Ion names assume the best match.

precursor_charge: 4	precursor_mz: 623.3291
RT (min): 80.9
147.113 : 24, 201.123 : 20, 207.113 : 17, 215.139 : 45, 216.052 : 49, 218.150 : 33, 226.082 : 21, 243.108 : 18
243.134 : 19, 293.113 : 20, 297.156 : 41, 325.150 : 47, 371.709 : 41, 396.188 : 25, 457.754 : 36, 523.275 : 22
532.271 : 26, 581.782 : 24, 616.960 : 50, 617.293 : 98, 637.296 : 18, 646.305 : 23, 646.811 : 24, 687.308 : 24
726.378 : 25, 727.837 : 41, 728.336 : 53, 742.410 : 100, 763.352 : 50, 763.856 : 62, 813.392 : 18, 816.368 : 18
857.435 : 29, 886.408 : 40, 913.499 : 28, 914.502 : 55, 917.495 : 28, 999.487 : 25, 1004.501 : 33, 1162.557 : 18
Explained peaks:
b10-NH3(2+): 523.28
Best match: HLPDQLASVTGISSSDLSLGHVTR - 0.50; else SSGTSARPGTPARSHSPGARPSGRR - 0.05; else anything else - 0.45
Probably mixed in: QNVAYEYLC[+57.0215]HLEEAK (3+), giving y1 147.11, y2 218.15, b2 243.11, y6 726.38, y7 886.41, y8 999.49, y9 1162.56

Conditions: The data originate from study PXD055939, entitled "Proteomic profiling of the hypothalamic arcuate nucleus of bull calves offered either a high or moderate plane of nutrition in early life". The biological source of the sample is Bos taurus. Sample conditions: material: hypothalamic arcuate nucleus. Digestion enzyme: trypsin. Which instrument and fragmentation? Q Exactive HF and HCD.